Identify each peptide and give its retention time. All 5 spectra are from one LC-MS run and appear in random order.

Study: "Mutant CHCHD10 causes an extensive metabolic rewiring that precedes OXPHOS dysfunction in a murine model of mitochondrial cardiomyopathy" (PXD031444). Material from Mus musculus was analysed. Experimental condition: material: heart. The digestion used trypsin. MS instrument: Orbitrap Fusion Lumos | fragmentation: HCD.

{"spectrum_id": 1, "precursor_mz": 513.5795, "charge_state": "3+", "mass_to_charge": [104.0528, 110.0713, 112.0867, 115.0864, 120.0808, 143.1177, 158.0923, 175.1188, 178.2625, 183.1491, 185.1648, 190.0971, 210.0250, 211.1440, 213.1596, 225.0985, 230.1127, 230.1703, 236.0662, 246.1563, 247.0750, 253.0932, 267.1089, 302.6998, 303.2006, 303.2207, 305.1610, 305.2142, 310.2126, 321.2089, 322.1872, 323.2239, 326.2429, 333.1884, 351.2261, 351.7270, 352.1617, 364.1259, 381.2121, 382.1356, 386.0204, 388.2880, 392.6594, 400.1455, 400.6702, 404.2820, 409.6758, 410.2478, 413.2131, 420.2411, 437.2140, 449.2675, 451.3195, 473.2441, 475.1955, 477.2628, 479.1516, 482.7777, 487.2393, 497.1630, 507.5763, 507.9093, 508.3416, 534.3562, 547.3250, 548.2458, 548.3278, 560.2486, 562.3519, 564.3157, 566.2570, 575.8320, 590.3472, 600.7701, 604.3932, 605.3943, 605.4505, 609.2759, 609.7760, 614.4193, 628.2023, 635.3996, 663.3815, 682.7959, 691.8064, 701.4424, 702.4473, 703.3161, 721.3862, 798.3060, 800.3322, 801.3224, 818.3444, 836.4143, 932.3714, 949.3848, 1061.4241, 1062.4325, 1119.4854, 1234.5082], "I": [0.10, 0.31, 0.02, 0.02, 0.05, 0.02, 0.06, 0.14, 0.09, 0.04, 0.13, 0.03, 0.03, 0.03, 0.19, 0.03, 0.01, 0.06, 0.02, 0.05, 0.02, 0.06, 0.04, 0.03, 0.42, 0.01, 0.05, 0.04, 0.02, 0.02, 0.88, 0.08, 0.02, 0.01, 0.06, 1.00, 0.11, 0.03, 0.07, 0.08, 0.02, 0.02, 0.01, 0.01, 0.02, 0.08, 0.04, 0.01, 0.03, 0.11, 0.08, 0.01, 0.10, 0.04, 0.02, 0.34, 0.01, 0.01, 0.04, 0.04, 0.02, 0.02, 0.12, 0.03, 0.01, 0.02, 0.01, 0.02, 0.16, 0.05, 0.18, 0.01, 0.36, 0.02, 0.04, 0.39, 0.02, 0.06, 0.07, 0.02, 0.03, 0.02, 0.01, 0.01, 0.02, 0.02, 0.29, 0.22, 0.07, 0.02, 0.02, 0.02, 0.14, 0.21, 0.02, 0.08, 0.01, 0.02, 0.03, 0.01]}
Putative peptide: [TMTpro]-N[Deamidated]GLMDHEDFR - 99%
Assignments: 104.0528 [immonium M]; 110.0713 [immonium H]; 112.0867 [immonium R-NH3]; 120.0808 [immonium F]; 158.0923 [y1-NH3+]; 175.1188 [y1+]; 225.0985 [internal DH-CO]; 247.0750 [internal MD]; 253.0932 [internal DH]; 267.1089 [internal HE]; 305.1610 [y2-NH3+]; 305.2142 [whole tag]; 322.1872 [y2+]; 352.1617 [y5++]; 364.1259 [internal DHE-H2O]; 382.1356 [internal DHE]; 400.6702 [y6-H2O++]; 409.6758 [y6++]; 420.2411 [b1+]; 437.2140 [y3+]; 449.2675 [a2+]; 475.1955 [y7++]; 477.2628 [b2+]; 487.2393 [b6++]; 497.1630 [internal DHED]; 507.5763 [prec-H2O+++]; 507.9093 [prec-H2O+++ iso1]; 548.2458 [y4-H2O+]; 560.2486 [y9++]; 562.3519 [a3+]; 566.2570 [y4+]; 590.3472 [b3+]; 609.2759 [b8++]; 609.7760 [b8++ iso1]; 703.3161 [y5+]; 721.3862 [b4+]; 800.3322 [y6-H2O+]; 801.3224 [y6-NH3+]; 818.3444 [y6+]; 836.4143 [b5+]; 949.3848 [y7+]; 1119.4854 [y9+]
Eluted at 36.4 min

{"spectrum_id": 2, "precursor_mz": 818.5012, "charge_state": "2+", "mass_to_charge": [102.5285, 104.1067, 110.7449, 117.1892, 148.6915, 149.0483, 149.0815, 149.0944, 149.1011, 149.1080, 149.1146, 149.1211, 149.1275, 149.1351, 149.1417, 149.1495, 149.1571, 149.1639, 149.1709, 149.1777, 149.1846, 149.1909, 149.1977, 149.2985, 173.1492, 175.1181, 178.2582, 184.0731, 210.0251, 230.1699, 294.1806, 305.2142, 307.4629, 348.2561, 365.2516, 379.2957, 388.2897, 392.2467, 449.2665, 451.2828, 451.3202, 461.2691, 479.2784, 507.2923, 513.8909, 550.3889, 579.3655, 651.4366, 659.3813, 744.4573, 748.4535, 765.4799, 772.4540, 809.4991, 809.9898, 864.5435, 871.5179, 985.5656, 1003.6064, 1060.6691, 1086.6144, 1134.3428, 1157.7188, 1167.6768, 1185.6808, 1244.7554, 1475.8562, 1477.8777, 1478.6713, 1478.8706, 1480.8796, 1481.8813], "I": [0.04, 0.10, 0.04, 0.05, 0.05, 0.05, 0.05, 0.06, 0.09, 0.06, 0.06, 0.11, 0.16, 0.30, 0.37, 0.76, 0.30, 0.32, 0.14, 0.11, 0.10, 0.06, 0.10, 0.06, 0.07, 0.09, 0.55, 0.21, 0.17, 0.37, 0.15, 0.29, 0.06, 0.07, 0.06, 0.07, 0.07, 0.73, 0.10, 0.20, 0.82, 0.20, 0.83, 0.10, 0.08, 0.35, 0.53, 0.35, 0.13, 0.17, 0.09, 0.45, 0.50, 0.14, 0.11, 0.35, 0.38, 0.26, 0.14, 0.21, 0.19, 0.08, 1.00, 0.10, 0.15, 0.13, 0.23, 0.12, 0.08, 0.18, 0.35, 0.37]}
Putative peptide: [TMTpro]-SSPPVVNTVK[TMTpro] - 99%
Assignments: 294.1806 [internal PPV]; 305.2142 [whole tag]; 392.2467 [b1+]; 451.2828 [a2+]; 451.3202 [y1+]; 461.2691 [b2-H2O+]; 479.2784 [b2+]; 507.2923 [internal PPVVN]; 550.3889 [y2+]; 579.3655 [y8++]; 651.4366 [y3+]; 744.4573 [a5+]; 748.4535 [y4-NH3+]; 765.4799 [y4+]; 772.4540 [b5+]; 809.4991 [prec-H2O++]; 809.9898 [prec-NH3++]; 864.5435 [y5+]; 871.5179 [b6+]; 985.5656 [b7+]; 1060.6691 [y7+]; 1086.6144 [b8+]; 1157.7188 [y8+]; 1167.6768 [b9-H2O+]; 1185.6808 [b9+]; 1244.7554 [y9+]
Eluted at 39.9 min

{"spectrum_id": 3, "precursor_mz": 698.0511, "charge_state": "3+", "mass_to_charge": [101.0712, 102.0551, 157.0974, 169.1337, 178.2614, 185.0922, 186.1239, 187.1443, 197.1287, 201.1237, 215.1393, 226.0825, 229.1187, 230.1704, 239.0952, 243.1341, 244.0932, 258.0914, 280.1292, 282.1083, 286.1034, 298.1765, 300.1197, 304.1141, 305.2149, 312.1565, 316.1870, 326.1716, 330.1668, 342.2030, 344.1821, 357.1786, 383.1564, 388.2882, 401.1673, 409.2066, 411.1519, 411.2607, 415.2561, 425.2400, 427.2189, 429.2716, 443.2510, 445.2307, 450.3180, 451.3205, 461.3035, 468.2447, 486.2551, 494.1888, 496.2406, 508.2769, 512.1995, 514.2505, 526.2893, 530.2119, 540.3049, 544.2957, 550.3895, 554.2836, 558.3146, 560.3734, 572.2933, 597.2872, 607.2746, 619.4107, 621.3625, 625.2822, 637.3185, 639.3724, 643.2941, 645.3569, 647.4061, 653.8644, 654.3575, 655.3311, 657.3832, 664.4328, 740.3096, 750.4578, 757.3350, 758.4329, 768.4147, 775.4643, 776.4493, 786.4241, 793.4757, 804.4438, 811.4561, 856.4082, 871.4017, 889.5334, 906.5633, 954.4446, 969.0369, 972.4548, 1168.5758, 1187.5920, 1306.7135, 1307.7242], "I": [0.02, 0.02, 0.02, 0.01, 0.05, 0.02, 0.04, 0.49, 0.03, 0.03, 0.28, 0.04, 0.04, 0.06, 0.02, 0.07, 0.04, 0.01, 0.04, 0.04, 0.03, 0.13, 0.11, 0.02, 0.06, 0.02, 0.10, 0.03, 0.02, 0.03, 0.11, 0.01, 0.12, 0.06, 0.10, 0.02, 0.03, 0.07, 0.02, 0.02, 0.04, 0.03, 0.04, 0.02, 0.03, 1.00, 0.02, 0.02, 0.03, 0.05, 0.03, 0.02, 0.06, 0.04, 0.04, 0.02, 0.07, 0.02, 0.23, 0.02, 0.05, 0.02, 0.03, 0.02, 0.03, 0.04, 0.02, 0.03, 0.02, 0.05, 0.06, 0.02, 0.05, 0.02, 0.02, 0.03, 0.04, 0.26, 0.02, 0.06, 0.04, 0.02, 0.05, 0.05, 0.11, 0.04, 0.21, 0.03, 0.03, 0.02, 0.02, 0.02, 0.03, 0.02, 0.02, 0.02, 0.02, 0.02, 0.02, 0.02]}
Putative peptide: TITLEVEPSDTIENVK[TMTpro] - 99%
Assignments: 102.0551 [immonium E]; 157.0974 [internal PS-CO]; 185.0922 [internal PS]; 187.1443 [a2+]; 197.1287 [b2-H2O+]; 201.1237 [internal EV-CO]; 215.1393 [b2+]; 226.0825 [internal EN-H2O]; 229.1187 [internal EV]; 243.1341 [internal LE]; 244.0932 [internal EN]; 282.1083 [internal PSD-H2O]; 286.1034 [internal SDT-H2O]; 298.1765 [b3-H2O+]; 300.1197 [internal PSD]; 304.1141 [internal SDT]; 305.2149 [whole tag]; 312.1565 [internal DTI-H2O]; 316.1870 [b3+]; 326.1716 [internal VEP]; 330.1668 [internal DTI]; 342.2030 [internal LEV]; 344.1821 [internal TLE]; 357.1786 [internal IEN]; 401.1673 [internal PSDT]; 411.2607 [b4-H2O+]; 429.2716 [b4+]; 443.2510 [internal TLEV]; 451.3205 [y1+]; 514.2505 [internal PSDTI]; 540.3049 [b5-H2O+]; 550.3895 [y2+]; 558.3146 [b5+]; 639.3724 [b6-H2O+]; 643.2941 [internal PSDTIE]; 645.3569 [y9-NH3++]; 647.4061 [y3-NH3+]; 653.8644 [y9++]; 657.3832 [b6+]; 664.4328 [y3+]; 758.4329 [a7+]; 768.4147 [b7-H2O+]; 775.4643 [y4-H2O+]; 776.4493 [y4-NH3+]; 786.4241 [b7+]; 793.4757 [y4+]; 889.5334 [y5-NH3+]; 906.5633 [y5+]; 1168.5758 [b11-H2O+]; 1306.7135 [y9+]; 1307.7242 [y9+ iso1]
Eluted at 65.8 min

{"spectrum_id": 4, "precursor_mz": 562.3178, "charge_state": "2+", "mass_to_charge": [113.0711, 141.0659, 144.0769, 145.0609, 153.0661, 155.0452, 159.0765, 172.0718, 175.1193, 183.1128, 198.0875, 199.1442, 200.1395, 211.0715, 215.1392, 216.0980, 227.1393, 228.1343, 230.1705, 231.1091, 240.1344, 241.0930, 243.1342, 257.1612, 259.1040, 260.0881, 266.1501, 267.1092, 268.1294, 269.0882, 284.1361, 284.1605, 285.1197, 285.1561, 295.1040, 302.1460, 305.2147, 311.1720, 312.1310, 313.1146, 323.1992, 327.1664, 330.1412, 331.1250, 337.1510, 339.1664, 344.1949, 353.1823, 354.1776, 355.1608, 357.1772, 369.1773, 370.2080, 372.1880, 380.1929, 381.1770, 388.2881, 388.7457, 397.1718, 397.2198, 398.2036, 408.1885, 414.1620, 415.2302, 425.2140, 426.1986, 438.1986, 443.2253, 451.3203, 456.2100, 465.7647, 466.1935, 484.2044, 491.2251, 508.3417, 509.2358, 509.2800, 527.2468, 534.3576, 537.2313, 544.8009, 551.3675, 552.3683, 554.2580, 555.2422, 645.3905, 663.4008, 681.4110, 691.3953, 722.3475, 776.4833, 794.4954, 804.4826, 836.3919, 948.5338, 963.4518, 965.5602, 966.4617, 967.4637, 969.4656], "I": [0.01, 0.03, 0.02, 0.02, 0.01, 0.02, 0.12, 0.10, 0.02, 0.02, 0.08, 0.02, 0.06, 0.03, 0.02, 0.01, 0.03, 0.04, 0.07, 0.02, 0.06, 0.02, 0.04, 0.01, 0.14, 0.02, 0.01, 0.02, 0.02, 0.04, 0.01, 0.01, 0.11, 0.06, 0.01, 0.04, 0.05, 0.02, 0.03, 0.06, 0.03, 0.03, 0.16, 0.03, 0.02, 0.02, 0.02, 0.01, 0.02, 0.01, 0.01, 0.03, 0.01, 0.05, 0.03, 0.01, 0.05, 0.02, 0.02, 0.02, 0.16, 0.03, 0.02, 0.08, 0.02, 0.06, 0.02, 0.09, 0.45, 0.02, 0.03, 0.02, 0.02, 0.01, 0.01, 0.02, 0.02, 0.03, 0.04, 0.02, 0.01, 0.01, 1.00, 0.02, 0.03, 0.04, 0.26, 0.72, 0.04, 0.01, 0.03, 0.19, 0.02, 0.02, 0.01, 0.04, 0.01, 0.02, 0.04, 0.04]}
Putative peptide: ASGNLETK[TMTpro] - 98%
Assignments: 141.0659 [b2-H2O+]; 144.0769 [internal GN-CO]; 145.0609 [internal SG]; 159.0765 [b2+]; 172.0718 [internal GN]; 198.0875 [b3-H2O+]; 200.1395 [internal NL-CO]; 215.1392 [internal LE-CO]; 216.0980 [b3+]; 228.1343 [internal NL]; 241.0930 [internal SGN-H2O]; 243.1342 [internal LE]; 259.1040 [internal SGN]; 285.1561 [internal GNL]; 302.1460 [a4+]; 305.2147 [whole tag]; 312.1310 [b4-H2O+]; 313.1146 [b4-NH3+]; 330.1412 [b4+]; 339.1664 [internal NLE-H2O]; 357.1772 [internal NLE]; 372.1880 [internal SGNL]; 388.7457 [y4-H2O++]; 415.2302 [a5+]; 425.2140 [b5-H2O+]; 426.1986 [b5-NH3+]; 443.2253 [b5+]; 451.3203 [y1+]; 534.3576 [y2-H2O+]; 552.3683 [y2+]; 554.2580 [b6-H2O+]; 555.2422 [b6-NH3+]; 663.4008 [y3-H2O+]; 681.4110 [y3+]; 776.4833 [y4-H2O+]; 794.4954 [y4+]; 948.5338 [y6-NH3+]; 965.5602 [y6+]
Eluted at 14.4 min

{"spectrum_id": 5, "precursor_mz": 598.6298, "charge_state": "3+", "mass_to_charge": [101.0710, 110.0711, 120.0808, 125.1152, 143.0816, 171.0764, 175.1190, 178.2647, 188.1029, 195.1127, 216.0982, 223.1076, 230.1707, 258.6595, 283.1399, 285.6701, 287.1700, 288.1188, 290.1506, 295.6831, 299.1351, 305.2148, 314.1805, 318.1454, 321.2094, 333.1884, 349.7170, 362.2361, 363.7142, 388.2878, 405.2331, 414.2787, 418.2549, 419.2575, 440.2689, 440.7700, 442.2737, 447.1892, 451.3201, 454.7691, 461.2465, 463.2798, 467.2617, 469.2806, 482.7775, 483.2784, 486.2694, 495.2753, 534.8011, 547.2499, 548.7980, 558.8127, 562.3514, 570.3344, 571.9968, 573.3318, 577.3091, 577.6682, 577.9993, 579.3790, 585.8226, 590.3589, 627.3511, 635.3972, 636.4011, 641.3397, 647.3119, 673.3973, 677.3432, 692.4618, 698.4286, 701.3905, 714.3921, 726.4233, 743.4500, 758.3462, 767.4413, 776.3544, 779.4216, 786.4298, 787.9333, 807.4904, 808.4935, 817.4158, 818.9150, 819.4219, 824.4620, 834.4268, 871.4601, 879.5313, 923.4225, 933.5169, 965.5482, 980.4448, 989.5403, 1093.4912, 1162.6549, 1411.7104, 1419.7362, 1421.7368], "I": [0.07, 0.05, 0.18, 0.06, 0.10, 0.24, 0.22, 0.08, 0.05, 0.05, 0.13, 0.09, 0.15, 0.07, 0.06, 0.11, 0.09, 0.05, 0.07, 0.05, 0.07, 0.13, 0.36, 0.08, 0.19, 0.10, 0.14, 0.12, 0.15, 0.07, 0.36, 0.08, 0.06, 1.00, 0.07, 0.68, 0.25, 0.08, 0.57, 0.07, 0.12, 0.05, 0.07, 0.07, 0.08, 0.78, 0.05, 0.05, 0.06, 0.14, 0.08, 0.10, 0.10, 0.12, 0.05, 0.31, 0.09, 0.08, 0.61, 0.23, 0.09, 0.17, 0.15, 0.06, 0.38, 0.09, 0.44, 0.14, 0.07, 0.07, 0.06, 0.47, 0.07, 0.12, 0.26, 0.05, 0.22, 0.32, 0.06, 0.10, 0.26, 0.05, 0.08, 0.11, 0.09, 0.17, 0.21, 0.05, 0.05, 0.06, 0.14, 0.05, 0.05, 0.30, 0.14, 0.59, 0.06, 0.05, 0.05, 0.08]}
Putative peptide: [TMTpro]-GGPGQP[Oxidation]GFEGEQGTR - 90%
Assignments: 101.0710 [immonium Q]; 120.0808 [immonium F]; 175.1190 [y1+]; 283.1399 [internal PGQ]; 299.1351 [internal GQP[Oxidation]]; 305.2148 [whole tag]; 318.1454 [internal P[Oxidation]GF]; 333.1884 [y3+]; 362.2361 [b1+]; 419.2575 [b2+]; 447.1892 [internal P[Oxidation]GFE]; 461.2465 [y4+]; 547.2499 [y10++]; 573.3318 [b4+]; 647.3119 [y6+]; 673.3973 [a5+]; 701.3905 [b5+]; 758.3462 [y7-H2O+]; 776.3544 [y7+]; 871.4601 [b7+]; 923.4225 [y8+]; 980.4448 [y9+]; 1093.4912 [y10+]
Eluted at 18.3 min